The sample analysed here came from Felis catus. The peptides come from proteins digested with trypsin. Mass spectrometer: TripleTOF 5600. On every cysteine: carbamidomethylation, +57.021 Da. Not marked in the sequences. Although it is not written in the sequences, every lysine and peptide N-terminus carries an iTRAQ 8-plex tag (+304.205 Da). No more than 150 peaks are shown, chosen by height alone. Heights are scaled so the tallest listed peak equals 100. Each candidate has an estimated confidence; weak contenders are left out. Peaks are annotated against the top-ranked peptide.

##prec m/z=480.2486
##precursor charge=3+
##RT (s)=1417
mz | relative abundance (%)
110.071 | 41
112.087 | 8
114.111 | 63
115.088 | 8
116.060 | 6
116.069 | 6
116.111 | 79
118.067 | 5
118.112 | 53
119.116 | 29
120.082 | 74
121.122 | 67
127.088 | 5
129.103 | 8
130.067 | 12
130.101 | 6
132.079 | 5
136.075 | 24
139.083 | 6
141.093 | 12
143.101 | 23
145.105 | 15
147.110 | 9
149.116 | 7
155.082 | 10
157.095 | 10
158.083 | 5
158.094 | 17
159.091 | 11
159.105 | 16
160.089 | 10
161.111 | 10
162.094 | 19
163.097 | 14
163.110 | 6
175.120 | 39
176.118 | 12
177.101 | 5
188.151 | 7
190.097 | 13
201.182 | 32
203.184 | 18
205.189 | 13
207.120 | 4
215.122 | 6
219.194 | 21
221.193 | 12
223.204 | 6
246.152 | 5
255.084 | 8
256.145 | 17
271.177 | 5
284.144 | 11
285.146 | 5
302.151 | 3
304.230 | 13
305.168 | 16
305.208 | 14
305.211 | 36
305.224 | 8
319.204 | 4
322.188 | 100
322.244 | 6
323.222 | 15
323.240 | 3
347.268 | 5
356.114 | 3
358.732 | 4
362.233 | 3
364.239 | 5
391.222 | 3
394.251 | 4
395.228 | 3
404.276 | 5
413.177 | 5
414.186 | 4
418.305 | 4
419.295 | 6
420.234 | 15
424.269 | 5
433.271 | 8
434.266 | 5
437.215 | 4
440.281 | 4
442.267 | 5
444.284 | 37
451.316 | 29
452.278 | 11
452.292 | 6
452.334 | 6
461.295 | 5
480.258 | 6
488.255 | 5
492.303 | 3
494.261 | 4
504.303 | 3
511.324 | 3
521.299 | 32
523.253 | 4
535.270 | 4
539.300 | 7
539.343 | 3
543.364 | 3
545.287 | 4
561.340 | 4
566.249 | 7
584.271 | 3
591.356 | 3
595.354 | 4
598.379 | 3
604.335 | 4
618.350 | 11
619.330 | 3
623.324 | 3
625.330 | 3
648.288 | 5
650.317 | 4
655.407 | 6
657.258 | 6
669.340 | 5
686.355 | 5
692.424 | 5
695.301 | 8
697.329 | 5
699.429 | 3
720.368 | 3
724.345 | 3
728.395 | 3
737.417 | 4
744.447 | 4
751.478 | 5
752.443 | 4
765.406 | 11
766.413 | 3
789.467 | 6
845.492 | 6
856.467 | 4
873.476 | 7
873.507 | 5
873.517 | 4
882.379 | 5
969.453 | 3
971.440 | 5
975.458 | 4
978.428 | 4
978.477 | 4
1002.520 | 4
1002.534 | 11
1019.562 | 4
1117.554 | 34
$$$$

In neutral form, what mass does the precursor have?
Multiplying (m/z − 1.00728) by 3 gives a neutral mass of 1437.724 Da.

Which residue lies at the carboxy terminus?
Arginine, i.e. R.

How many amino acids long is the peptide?
Peptide length = 8 residues.

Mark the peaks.
175.120 y1 +R; 322.188 y2 +F; 437.215 y3 +D; 566.249 y4 +E; 695.301 y5 +E; 978.428 y7 +PW; 744.447 b3 +RPW; 873.476 b4 +E; 1002.534 b5 +E; 1117.554 b6 +D; 158.094 y1-17; 271.177 b2-17(2+); 856.467 b4-17; 845.492 a4; 112.087 imm R-17; 159.091 imm W; 305.211 tag ion; 114.111 reporter ion; 116.111 reporter ion; 118.112 reporter ion; 119.116 reporter ion; 121.122 reporter ion

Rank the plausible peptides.
RPWEEDFR
Reliability: 99%

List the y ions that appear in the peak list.
y1, y2, y3, y4, y5 and y7.

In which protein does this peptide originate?
RRM domain-containing protein (RBM12B, A0ABI7YXD2), residues 652 to 659.